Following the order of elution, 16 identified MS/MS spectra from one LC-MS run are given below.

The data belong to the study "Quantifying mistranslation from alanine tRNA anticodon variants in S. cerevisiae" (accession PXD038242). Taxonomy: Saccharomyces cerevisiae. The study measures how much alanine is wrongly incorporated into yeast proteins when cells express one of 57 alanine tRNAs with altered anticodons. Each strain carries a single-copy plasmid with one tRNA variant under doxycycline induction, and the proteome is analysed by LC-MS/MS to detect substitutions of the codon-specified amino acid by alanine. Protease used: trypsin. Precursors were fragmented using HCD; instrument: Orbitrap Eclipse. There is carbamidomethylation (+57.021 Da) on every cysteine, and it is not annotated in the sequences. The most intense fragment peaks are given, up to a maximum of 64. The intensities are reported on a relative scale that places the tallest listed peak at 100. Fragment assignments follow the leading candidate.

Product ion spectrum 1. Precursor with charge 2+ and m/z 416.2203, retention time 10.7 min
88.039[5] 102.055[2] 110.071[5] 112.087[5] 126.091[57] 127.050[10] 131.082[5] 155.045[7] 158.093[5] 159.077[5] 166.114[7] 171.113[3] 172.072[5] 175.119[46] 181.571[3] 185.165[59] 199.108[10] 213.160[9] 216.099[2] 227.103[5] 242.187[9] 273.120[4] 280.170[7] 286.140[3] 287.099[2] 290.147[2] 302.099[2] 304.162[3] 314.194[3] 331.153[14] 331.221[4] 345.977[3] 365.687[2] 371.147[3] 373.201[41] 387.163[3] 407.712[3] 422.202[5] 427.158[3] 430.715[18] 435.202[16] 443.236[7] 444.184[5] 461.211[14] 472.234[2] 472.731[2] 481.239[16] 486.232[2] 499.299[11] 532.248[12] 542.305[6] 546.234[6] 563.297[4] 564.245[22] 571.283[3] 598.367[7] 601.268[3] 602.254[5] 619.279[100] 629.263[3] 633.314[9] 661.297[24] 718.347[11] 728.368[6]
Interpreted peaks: {"immonium D": 88.04, "immonium R-NH3": 112.09, "int SA-CO": 131.08, "y(1)-NH3": 158.09, "int SA": 159.08, "int GN": 172.07, "y(1)": 175.12, "a(2)": 185.17, "b(2)": 213.16, "int SAG": 216.10, "y(2)-NH3": 273.12, "int GND": 287.10, "y(2)": 290.15, "y(3)-NH3": 387.16, "y(4)-NH3": 444.18, "y(4)": 461.21, "y(5)": 532.25, "y(6)-H2O": 601.27, "y(6)-NH3": 602.25, "y(6)": 619.28, "y(7)": 718.35}
Peptide call: LVSAGNDR
Estimated confidence: 99%
Alternative assignments: n/a
Precursor error: +1.7 ppm; Organism: Saccharomyces cerevisiae

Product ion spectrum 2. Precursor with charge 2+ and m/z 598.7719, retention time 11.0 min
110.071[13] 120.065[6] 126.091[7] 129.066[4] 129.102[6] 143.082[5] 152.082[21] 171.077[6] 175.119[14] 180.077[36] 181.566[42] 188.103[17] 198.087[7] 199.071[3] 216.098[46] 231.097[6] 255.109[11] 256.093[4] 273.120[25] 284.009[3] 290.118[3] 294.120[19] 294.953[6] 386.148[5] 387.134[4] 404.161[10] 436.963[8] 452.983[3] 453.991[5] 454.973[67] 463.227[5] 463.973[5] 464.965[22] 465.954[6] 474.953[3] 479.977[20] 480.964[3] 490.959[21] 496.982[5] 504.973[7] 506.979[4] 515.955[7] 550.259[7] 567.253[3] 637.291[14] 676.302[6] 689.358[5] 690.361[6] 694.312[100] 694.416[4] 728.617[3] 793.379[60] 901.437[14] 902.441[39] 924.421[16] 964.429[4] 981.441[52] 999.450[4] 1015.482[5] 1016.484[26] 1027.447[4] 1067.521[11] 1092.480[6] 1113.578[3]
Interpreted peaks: {"y(1)": 175.12, "a(2)": 188.10, "b(2)-H2O": 198.09, "b(2)-NH3": 199.07, "b(2)": 216.10, "b(3)-H2O": 255.11, "b(3)-NH3": 256.09, "b(3)": 273.12, "int TGM": 290.12, "b(4)-H2O": 386.15, "b(4)-NH3": 387.13, "b(4)": 404.16, "y(4)": 463.23, "y(5)": 550.26, "y(6)": 637.29, "y(7)-H2O": 676.30, "y(7)": 694.31, "y(8)": 793.38, "y(9)": 924.42, "y(10)": 981.44}
Peptide call: NTGMVGSSNSSR
Estimated confidence: 99%
Alternative assignments: n/a
Precursor error: +3.4 ppm; Organism: Saccharomyces cerevisiae

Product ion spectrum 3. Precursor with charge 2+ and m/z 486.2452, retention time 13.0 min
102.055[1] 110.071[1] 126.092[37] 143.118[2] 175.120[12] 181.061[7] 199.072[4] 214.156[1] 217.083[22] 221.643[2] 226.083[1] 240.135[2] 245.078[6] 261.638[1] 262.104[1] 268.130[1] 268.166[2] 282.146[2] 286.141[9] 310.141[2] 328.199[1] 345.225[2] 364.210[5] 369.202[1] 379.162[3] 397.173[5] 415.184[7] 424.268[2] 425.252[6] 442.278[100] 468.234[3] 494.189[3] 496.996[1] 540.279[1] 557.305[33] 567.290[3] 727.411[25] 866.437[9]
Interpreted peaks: {"immonium E": 102.06, "immonium K(ac)-NH3": 126.09, "immonium K(ac)": 143.12, "y(1)": 175.12, "a(2)": 217.08, "b(2)": 245.08, "int PAV": 268.17, "y(2)-NH3": 328.20, "y(2)": 345.23, "y(6)(2+)": 364.21, "y(6)": 727.41}
Peptide call: DEDPAVK(ac)R
Estimated confidence: 90%
Alternative assignments: n/a
Precursor error: +4.0 ppm; Organism: Saccharomyces cerevisiae

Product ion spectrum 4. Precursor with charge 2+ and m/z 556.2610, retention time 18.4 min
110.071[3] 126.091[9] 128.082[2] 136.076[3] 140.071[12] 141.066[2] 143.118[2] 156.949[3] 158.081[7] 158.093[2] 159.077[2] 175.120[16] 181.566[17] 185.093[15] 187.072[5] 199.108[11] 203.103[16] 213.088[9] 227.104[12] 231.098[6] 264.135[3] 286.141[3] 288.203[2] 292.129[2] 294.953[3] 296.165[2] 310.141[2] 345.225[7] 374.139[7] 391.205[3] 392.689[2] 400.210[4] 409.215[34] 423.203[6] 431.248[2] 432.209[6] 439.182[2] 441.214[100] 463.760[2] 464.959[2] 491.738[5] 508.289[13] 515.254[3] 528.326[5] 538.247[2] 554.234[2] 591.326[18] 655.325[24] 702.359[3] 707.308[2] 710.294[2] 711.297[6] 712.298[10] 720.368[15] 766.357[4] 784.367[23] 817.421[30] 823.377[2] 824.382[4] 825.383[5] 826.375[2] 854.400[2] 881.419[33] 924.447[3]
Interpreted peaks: {"immonium K(ac)-NH3": 126.09, "immonium Y": 136.08, "immonium K(ac)": 143.12, "y(1)-NH3": 158.09, "y(1)": 175.12, "int TP": 199.11, "a(2)": 203.10, "b(2)-H2O": 213.09, "int PE": 227.10, "b(2)": 231.10, "b(3)-H2O": 310.14, "y(2)": 345.23, "int PEM(ox)": 374.14, "y(5)(2+)": 392.69, "y(6)-CH4SO(2+)": 409.22, "y(6)-H2O(2+)": 432.21, "b(4)-H2O": 439.18, "y(6)(2+)": 441.21, "y(7)(2+)": 491.74, "y(3)": 508.29, "y(4)-CH4SO": 591.33, "y(4)": 655.33, "int PEM(ox)YK(ac)": 707.31, "y(5)-CH4SO": 720.37, "y(5)-H2O": 766.36, "y(5)": 784.37, "y(6)-CH4SO": 817.42, "y(6)": 881.42}
Peptide call: ETPEM(ox)YK(ac)R
Estimated confidence: 99%
Alternative assignments: n/a
Precursor error: +5.3 ppm; Organism: Saccharomyces cerevisiae

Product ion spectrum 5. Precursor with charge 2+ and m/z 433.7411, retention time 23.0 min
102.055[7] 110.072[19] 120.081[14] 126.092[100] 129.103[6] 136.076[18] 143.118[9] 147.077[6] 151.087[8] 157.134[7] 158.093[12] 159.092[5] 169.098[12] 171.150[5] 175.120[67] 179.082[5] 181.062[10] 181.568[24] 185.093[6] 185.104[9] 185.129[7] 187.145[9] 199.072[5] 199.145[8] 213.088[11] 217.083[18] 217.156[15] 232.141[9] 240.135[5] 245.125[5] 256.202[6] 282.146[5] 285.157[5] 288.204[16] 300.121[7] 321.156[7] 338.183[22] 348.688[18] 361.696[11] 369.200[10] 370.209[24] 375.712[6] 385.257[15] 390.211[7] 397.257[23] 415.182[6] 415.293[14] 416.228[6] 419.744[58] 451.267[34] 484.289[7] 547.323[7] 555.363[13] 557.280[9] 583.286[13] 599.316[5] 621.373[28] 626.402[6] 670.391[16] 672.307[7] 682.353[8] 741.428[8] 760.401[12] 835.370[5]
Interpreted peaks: {"immonium Y": 136.08, "a(2)": 157.13, "y(1)-NH3": 158.09, "y(1)": 175.12, "b(2)": 185.13, "y(2)-NH3": 245.13, "a(3)": 256.20, "y(5)": 583.29, "y(6)": 682.35}
Peptide call: LAVYSASR
Estimated confidence: 90%
Alternative assignments: n/a
Precursor error: +2.2 ppm; Organism: Saccharomyces cerevisiae

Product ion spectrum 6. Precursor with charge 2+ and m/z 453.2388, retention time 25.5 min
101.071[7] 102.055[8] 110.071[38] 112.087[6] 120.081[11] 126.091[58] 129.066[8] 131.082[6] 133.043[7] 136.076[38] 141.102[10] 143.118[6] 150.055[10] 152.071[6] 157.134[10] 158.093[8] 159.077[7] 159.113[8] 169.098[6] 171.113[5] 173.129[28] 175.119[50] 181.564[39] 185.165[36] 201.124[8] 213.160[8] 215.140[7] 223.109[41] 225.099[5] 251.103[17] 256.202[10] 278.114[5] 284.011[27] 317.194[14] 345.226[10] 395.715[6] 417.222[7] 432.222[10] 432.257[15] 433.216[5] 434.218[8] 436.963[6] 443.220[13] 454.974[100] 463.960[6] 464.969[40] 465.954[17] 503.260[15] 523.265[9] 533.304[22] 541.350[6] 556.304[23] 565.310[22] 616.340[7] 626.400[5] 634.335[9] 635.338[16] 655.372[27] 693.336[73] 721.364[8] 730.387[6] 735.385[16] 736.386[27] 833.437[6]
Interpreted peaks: {"immonium H": 110.07, "immonium R-NH3": 112.09, "immonium Y": 136.08, "y(1)-NH3": 158.09, "y(1)": 175.12, "a(2)": 223.11, "b(2)": 251.10, "y(3)": 443.22, "y(4)": 556.30, "y(5)": 655.37}
Peptide call: SYVIHMR
Estimated confidence: 90%
Alternative assignments: n/a
Precursor error: +4.6 ppm; Organism: Saccharomyces cerevisiae

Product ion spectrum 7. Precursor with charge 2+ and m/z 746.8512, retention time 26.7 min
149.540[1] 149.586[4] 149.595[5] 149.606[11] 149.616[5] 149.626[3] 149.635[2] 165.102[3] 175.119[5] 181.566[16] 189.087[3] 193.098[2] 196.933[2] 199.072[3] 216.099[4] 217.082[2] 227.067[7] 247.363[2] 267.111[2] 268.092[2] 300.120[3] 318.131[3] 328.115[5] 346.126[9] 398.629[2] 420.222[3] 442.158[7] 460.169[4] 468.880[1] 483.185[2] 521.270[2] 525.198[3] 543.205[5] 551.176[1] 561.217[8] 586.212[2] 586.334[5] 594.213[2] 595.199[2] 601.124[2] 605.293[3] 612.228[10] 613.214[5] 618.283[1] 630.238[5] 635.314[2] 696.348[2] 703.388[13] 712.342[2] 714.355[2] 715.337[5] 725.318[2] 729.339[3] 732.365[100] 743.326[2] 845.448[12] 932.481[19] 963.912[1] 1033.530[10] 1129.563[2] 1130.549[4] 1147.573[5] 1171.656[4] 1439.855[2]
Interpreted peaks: {"y(1)": 175.12, "int TS": 189.09, "int TN": 216.10, "a(2)": 217.08, "b(2)-H2O": 227.07, "a(3)": 318.13, "b(3)-H2O": 328.12, "b(3)": 346.13, "y(4)": 420.22, "b(4)-H2O": 442.16, "b(4)": 460.17, "y(5)": 521.27, "b(5)-H2O": 543.21, "b(5)": 561.22, "y(6)-NH3": 618.28, "b(6)-H2O": 630.24, "y(6)": 635.31, "y(7)-H2O": 714.36, "y(7)-NH3": 715.34, "y(7)": 732.37, "b(7)-H2O": 743.33, "y(8)": 845.45, "y(9)": 932.48, "y(10)": 1033.53, "y(11)-H2O": 1129.56, "y(11)-NH3": 1130.55, "y(11)": 1147.57}
Peptide call: (ac)-SDTNTSIPNTSSAR
Estimated confidence: 99%
Alternative assignments: n/a
Precursor error: +5.2 ppm; Organism: Saccharomyces cerevisiae

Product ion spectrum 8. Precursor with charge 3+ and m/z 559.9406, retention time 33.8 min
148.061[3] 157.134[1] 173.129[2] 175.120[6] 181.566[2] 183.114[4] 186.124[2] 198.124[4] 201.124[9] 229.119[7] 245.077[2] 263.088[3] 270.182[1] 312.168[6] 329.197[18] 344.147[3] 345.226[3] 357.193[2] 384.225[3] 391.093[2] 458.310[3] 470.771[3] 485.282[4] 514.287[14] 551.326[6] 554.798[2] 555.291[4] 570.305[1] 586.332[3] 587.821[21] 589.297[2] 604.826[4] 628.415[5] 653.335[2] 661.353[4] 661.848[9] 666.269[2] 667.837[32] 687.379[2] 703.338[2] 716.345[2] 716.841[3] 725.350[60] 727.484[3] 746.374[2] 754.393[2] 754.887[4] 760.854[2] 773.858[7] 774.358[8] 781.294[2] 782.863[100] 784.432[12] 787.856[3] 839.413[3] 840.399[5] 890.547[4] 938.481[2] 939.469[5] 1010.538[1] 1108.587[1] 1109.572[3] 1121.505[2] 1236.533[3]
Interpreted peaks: {"y(1)": 175.12, "a(2)": 201.12, "b(2)": 229.12, "y(3)-NH3": 312.17, "y(3)": 329.20, "b(3)": 344.15, "int DDC": 391.09, "y(9)(2+)": 470.77, "y(5)": 485.28, "y(10)(2+)": 514.29, "y(6)": 586.33, "y(11)(2+)": 587.82, "y(12)(2+)": 667.84, "y(7)": 687.38, "y(13)-H2O(2+)": 716.35, "y(13)-NH3(2+)": 716.84, "y(13)(2+)": 725.35, "y(14)-H2O(2+)": 773.86, "y(14)-NH3(2+)": 774.36, "y(14)(2+)": 782.86, "y(8)": 784.43, "y(10)-NH3": 1010.54}
Peptide call: IDDCFSRPTTGVPGR
Estimated confidence: 99%
Alternative assignments: n/a
Precursor error: +3.5 ppm; Organism: Saccharomyces cerevisiae

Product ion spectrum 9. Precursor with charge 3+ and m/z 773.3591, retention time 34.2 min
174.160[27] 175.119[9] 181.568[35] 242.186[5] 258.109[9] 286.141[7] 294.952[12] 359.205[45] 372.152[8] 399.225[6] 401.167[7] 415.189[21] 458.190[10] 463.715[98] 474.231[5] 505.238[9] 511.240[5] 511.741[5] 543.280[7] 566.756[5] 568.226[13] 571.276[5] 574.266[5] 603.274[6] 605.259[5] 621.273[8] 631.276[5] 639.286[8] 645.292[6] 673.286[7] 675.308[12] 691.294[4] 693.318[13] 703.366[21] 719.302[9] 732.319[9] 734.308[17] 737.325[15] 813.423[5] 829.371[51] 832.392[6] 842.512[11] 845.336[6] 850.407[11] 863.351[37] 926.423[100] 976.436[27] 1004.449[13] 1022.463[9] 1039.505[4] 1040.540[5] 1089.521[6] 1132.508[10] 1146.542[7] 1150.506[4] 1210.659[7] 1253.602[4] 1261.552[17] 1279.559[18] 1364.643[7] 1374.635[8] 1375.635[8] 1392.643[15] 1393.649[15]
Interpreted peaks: {"y(1)": 175.12, "b(2)": 258.11, "y(3)": 359.21, "y(7)(2+)": 415.19, "y(8)(2+)": 463.72, "y(4)": 474.23, "y(9)-NH3(2+)": 511.74, "b(10)-H2O(2+)": 566.76, "int PPEED": 568.23, "y(5)": 603.27, "b(11)-H2O(2+)": 631.28, "y(6)": 732.32, "b(6)": 737.33, "y(7)": 829.37, "b(7)-H2O": 832.39, "b(7)": 850.41, "y(8)": 926.42, "b(9)-H2O": 1004.45, "b(9)": 1022.46, "y(9)": 1039.51, "b(10)-H2O": 1132.51, "b(10)": 1150.51, "b(11)-H2O": 1261.55, "b(11)": 1279.56, "a(12)": 1364.64, "b(12)-H2O": 1374.64, "b(12)-H2O iso1": 1375.64, "b(12)": 1392.64, "b(12) iso1": 1393.65}
Peptide call: EQDK(ac)GHIGDQELPPEEDPSR
Estimated confidence: 99%
Alternative assignments: n/a
Precursor error: +4.1 ppm; Organism: Saccharomyces cerevisiae
Probably mixed in: LGDDGLIENNNTDR, charge 2, m/z 773.36; its peaks: b(3) 286.14, b(4) 401.17, b(5) 458.19, y(4) 505.24, b(6) 571.28

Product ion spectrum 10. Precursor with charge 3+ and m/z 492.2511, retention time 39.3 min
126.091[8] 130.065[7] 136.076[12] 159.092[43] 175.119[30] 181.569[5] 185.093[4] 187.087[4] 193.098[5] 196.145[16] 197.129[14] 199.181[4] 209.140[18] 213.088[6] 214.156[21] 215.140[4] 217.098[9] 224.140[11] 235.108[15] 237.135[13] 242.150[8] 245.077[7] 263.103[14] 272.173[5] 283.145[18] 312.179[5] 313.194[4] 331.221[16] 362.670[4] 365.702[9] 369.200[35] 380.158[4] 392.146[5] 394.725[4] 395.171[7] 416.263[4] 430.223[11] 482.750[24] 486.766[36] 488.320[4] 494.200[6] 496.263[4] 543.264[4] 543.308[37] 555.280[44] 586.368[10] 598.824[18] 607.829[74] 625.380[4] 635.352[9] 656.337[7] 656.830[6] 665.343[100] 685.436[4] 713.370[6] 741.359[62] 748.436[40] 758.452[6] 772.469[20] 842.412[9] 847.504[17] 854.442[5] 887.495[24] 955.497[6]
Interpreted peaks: {"immonium Y": 136.08, "y(1)": 175.12, "y(5)(2+)": 313.19, "y(6)(2+)": 394.73, "y(4)": 488.32, "y(5)": 625.38}
Peptide call: ESNNELYHVITR
Estimated confidence: 90%
Alternative assignments: n/a
Precursor error: +7.0 ppm; Organism: Saccharomyces cerevisiae

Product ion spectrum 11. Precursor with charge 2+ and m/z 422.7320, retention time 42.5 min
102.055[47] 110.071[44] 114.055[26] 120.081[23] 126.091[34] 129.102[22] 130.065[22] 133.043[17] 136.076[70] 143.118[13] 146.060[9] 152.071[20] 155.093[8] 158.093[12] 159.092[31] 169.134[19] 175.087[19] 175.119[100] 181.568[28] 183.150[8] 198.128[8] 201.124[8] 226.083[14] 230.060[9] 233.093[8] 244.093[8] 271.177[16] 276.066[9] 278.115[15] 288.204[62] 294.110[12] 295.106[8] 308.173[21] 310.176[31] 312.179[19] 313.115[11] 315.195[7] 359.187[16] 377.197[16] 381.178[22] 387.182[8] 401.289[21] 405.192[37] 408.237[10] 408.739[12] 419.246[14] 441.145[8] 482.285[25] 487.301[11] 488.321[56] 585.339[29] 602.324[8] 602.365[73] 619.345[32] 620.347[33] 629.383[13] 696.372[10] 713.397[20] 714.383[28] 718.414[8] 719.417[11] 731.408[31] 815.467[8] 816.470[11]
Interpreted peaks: {"immonium E": 102.06, "b(1)": 114.06, "y(1)-NH3": 158.09, "y(1)": 175.12, "y(2)-NH3": 271.18, "y(2)": 288.20, "y(3)": 401.29, "y(4)": 488.32, "y(5)-NH3": 585.34, "y(5)": 602.37, "y(6)-H2O": 713.40, "y(6)-NH3": 714.38, "y(6)": 731.41}
Peptide call: (ac)-AENSLLR
Estimated confidence: 99%
Alternative assignments: n/a
Precursor error: +5.2 ppm; Organism: Saccharomyces cerevisiae

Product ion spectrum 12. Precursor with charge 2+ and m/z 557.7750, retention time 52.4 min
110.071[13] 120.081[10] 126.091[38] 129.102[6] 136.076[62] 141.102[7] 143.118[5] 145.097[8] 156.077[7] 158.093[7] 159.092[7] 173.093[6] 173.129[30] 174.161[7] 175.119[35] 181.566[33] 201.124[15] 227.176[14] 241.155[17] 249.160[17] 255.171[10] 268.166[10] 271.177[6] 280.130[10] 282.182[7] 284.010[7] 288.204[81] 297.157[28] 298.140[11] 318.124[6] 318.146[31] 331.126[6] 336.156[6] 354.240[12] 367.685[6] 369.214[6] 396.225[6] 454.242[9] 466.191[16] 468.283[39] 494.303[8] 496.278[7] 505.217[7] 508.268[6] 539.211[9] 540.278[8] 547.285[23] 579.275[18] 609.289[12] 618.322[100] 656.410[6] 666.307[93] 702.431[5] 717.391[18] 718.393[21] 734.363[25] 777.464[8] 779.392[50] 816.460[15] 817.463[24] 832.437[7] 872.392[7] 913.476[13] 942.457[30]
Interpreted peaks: {"immonium Y": 136.08, "a(2)": 145.10, "y(1)-NH3": 158.09, "b(2)": 173.09, "y(1)": 175.12, "y(2)-NH3": 318.12, "b(3)-H2O": 318.15, "b(3)": 336.16, "y(3)": 466.19, "y(4)": 579.28, "y(5)": 666.31, "y(6)": 779.39, "y(7)": 942.46}
Peptide call: ATYLSIMCR
Estimated confidence: 99%
Alternative assignments: n/a
Precursor error: +3.9 ppm; Organism: Saccharomyces cerevisiae

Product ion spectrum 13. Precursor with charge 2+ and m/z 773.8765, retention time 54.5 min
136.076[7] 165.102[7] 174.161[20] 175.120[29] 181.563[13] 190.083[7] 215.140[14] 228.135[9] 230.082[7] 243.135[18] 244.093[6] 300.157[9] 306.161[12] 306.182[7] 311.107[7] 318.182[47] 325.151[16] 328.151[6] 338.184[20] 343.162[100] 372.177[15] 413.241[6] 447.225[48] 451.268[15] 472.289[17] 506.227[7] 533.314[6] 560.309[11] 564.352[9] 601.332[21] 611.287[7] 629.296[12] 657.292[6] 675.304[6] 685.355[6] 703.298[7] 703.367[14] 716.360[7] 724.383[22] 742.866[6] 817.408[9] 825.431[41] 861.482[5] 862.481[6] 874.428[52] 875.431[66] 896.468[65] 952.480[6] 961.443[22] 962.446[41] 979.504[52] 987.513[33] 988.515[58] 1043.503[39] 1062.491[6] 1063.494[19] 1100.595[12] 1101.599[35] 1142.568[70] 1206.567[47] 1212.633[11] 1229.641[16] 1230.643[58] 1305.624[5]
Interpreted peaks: {"y(1)": 175.12, "a(2)": 215.14, "b(2)": 243.14, "y(2)": 306.16, "b(3)": 372.18, "y(8)": 961.44, "y(9)": 1062.49}
Peptide call: LEEITPQSIDDMR
Estimated confidence: 90%
Alternative assignments: n/a
Precursor error: +2.6 ppm; Organism: Saccharomyces cerevisiae

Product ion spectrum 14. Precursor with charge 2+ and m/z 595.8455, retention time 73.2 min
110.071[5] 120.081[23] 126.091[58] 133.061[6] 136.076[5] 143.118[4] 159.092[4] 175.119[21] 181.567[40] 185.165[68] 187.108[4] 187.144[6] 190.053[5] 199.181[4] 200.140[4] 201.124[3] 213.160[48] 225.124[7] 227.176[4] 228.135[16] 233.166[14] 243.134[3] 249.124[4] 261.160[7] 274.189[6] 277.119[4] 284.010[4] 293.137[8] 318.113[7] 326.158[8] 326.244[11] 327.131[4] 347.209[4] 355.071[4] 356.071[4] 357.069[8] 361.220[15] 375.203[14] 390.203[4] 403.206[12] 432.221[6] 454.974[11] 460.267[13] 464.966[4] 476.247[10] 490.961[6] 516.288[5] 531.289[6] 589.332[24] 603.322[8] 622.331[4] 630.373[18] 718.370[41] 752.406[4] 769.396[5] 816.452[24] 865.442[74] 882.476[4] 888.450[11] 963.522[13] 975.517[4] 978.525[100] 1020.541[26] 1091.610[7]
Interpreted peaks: {"immonium F": 120.08, "y(1)": 175.12, "a(2)": 185.17, "int SV": 187.11, "int IL-CO": 199.18, "b(2)": 213.16, "int EL-H2O": 225.12, "int IL": 227.18, "int LF-CO": 233.17, "int EL": 243.13, "int FE-CO": 249.12, "int LF": 261.16, "y(2)": 274.19, "int FE": 277.12, "b(3)": 326.24, "y(3)": 361.22, "int LFE": 390.20, "y(4)": 476.25, "y(5)": 589.33, "y(6)": 718.37, "y(7)": 865.44, "y(8)": 978.53, "y(9)": 1091.61}
Peptide call: VILFELDSVR
Estimated confidence: 99%
Alternative assignments: n/a
Precursor error: +4.8 ppm; Organism: Saccharomyces cerevisiae

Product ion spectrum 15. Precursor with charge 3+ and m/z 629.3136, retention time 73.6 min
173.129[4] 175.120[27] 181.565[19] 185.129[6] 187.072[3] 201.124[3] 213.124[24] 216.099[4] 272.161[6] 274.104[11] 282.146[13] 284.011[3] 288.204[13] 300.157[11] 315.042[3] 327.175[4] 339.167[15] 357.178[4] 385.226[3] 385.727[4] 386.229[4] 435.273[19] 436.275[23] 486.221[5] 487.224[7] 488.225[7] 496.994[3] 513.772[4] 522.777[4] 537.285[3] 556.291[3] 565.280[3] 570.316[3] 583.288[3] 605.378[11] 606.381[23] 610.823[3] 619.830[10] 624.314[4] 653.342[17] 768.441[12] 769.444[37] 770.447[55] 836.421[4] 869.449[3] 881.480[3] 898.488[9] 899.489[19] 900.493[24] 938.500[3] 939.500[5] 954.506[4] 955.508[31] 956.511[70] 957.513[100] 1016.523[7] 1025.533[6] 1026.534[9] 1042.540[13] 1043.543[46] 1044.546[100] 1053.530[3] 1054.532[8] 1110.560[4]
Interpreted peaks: {"y(1)": 175.12, "b(2)": 216.10, "y(5)(2+)": 327.18, "y(4)": 556.29, "y(10)(2+)": 624.31, "y(5)": 653.34, "y(9)": 1110.56}
Peptide call: TNYLFHNETLPSFFR
Estimated confidence: 90%
Alternative assignments: n/a
Precursor error: +1.6 ppm; Organism: Saccharomyces cerevisiae

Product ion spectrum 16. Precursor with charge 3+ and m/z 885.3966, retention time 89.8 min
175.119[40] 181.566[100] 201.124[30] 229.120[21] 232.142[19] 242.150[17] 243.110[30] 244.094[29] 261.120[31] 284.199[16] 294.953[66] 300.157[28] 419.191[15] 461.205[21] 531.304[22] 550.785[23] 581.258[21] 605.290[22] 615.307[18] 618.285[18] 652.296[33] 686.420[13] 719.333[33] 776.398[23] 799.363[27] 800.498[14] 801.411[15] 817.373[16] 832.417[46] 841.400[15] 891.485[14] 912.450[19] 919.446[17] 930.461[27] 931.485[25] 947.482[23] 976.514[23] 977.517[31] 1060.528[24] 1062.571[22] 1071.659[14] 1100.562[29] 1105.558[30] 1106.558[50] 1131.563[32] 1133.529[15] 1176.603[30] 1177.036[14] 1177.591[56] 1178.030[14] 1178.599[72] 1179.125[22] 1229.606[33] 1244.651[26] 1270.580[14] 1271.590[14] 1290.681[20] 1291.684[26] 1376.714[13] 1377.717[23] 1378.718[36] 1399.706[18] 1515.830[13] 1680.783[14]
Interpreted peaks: {"y(1)": 175.12, "y(2)": 232.14, "y(9)": 1133.53, "y(20)(2+)": 1177.04, "y(10)": 1270.58, "y(10) iso1": 1271.59}
Peptide call: (ac)-MQPFDSGHDDLVHDVVYDFYGR
Estimated confidence: 90%
Alternative assignments: n/a
Precursor error: +5.1 ppm; Organism: Saccharomyces cerevisiae